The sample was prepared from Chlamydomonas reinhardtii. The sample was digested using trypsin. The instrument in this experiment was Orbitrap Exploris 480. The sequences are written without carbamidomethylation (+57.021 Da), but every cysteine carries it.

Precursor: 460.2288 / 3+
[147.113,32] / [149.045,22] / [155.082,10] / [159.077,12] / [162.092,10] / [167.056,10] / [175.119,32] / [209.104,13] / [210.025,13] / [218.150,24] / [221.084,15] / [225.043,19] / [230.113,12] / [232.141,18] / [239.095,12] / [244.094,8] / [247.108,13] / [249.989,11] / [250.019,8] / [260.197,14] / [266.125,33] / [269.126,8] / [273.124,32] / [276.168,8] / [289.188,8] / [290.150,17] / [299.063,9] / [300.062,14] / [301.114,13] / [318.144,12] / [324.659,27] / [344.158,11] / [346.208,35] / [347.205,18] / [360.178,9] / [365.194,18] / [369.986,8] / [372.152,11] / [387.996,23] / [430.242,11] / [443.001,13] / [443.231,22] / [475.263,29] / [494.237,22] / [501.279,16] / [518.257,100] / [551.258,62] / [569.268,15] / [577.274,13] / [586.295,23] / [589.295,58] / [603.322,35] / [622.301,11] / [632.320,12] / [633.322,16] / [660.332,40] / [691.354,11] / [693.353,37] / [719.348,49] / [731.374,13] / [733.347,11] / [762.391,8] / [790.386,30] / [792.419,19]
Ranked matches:
#1 GAHVEGPAAAGN[+0.9840]GAAK - 98%
Modifications: deamidation on N12
Precursor mass error: +0.6 ppm
Share of listed intensity explained: 48%
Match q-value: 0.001
Protein: Dihydrolipoyl dehydrogenase (CHLRE_01g016514v5, A0A2K3E5S1)
Precursor neutral mass: 1377.665 Da
Order not shown by the fragments: G1-H3, G11-N12
Annotated peaks: [(147.113, "y1 +K"), (218.150, "y2 +A"), (289.188, "y3 +A"), (346.208, "y4 +G"), (518.257, "y6 +GN[+0.9840]"), (589.295, "y7 +A"), (660.332, "y8 +A"), (731.374, "y9 +A"), (266.125, "b3 +GAH"), (365.194, "b4 +V"), (494.237, "b5 +E"), (551.258, "b6 +G"), (324.659, "b7²⁺ +P"), (719.348, "b8 +A"), (360.178, "b8²⁺"), (790.386, "b9 +A"), (691.354, "a8"), (762.391, "a9"), (155.082, "internal GP"), (209.104, "internal AH"), (244.094, "internal AGN[+0.9840]"), (301.114, "internal AGN[+0.9840]G")]